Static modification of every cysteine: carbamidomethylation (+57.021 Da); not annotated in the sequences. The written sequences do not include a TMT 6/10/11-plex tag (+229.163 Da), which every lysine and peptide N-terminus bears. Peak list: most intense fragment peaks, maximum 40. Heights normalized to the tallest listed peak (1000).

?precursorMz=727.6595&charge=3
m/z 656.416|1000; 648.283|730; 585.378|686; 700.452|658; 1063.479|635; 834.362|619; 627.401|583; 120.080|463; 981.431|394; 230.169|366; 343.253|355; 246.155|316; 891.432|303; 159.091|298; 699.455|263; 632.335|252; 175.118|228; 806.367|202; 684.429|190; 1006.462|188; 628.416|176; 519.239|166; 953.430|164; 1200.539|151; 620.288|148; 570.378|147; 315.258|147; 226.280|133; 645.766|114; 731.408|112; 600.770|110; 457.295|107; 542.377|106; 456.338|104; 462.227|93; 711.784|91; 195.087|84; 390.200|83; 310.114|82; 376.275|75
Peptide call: CEEWFHGDCVGISEAR
Reliability: 99%
Competing matches: none found
Modifications: only the fixed ones
Calculated monoisotopic mass: 2179.9618 Da
Precursor error: -2.4 ppm
Backbone bonds with an ion: 13 of 15
Protein: Death-inducer obliterator 1 (DIDO1, Q9BTC0)
Annotated peaks: 120.080 [imm(F)], 159.091 [imm(W)], 175.118 [y1], 195.087 [int HG], 230.169 [intact tag], 246.155 [y2], 310.114 [int HGD], 390.200 [b1], 462.227 [y4], 519.239 [b2], 600.770 [y11++], 620.288 [a3], 632.335 [y6], 645.766 [b8++], 648.283 [b3], 731.408 [y7], 806.367 [a4], 834.362 [b4], 891.432 [y8], 953.430 [a5], 981.431 [b5], 1006.462 [y9], 1063.479 [y10], 1200.539 [y11]

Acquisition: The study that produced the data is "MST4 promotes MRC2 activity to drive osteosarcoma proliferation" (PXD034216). Sample origin: Homo sapiens. Sample conditions: strain: SaOS-2; material: osteosarcoma cells; tmt mix: MST4 overexpression and empty vector control, three replicates each. Protease: trypsin. Fragmentation was carried out by HCD, with Orbitrap Fusion as the instrument.